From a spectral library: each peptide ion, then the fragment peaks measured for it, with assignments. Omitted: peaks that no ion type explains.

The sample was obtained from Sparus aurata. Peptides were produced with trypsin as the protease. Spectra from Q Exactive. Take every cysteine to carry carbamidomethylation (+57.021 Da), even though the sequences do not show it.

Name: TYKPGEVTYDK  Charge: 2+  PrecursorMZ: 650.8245
101.108; 0.021 imm. K
102.055; 0.035 imm. E
129.102; 1.000 y1-H2O+
130.086; 0.056 y1-NH3+
136.076; 0.065 imm. Y
147.113; 0.082 y1+
155.081; 0.023 internal PG
237.123; 0.321 a2+
244.129; 0.036 y2-H2O+
262.140; 0.066 y2+
265.117; 0.048 b2+
284.123; 0.042 internal PGE
292.165; 0.068 internal YK
383.192; 0.055 internal PGEV
425.202; 0.037 y3+
454.721; 0.033 y8++
484.238; 0.023 internal PGEVT
518.770; 0.090 y9++
526.251; 0.083 y4+
625.318; 0.039 y5+
647.302; 0.028 internal PGEVTY
754.359; 0.021 y6+
811.381; 0.053 y7+
890.421; 0.045 y8-H2O+
908.435; 0.414 y8+
1036.526; 0.042 y9+
1037.529; 0.044 y9+ isotope
Assignment confidence: firm

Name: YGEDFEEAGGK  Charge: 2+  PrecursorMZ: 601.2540
84.045; 0.130 imm. E-H2O
84.081; 0.125 imm. K-NH3
129.102; 0.196 y1-H2O+
136.075; 1.000 imm. Y
221.091; 0.130 b2+
261.155; 0.187 y3+
332.191; 0.132 y4+
461.237; 0.114 y5+
852.366; 0.142 y8+
Assignment confidence: firm